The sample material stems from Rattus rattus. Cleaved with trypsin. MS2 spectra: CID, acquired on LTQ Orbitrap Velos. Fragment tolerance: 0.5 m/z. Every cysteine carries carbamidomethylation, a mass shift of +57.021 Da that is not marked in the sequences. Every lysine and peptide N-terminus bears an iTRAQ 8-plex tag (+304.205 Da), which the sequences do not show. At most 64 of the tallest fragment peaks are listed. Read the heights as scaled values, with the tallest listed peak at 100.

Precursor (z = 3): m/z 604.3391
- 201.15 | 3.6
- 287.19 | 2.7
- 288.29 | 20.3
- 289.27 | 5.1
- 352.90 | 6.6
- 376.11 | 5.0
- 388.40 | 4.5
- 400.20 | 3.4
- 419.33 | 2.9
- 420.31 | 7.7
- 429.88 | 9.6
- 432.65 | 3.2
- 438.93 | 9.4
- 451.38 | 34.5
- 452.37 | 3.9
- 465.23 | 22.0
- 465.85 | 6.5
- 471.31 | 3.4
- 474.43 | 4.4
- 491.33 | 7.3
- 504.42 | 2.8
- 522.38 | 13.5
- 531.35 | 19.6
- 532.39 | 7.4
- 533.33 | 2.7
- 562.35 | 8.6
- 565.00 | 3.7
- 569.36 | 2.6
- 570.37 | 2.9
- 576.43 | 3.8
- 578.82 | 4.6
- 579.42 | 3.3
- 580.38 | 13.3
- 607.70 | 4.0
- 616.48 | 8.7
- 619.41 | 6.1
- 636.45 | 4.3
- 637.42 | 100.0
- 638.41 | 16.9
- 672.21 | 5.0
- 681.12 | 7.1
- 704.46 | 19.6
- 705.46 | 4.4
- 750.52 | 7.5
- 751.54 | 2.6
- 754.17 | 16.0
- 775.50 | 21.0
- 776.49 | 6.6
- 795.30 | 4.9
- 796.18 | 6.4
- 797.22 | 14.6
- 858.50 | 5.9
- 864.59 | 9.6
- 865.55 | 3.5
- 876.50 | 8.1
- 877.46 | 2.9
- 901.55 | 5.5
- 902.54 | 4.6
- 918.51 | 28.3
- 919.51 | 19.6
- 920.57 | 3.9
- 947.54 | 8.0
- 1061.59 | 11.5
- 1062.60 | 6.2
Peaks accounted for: 420.31 b1; 429.88 b6-H2O 2+; 438.93 b6 2+; 451.38 y1; 452.37 y1 13C; 465.23 b7-H2O 2+; 491.33 b2; 522.38 b8-H2O 2+; 531.35 b8 2+; 562.35 y2-H2O; 580.38 y2; 616.48 b10 2+; 619.41 y3-H2O; 637.42 y3; 638.41 y3 13C; 704.46 b4; 705.46 b4 13C; 750.52 y4; 751.54 y4 13C; 775.50 b5; 776.49 b5 13C; 858.50 b6-H2O; 864.59 y5; 865.55 y5 13C; 876.50 b6; 877.46 b6 13C; 947.54 b7; 1061.59 b8; 1062.60 b8 13C
Plausible peptides:
1. DANVATANLGEK | 99%
Formula: C63[13C]14H131N21[15N]2O26; Calculated monoisotopic mass: 1810.0046 Da; Share of listed intensity explained: 63%; Bonds covered: 10 of 11; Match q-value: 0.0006; Observed mass: 1809.995 Da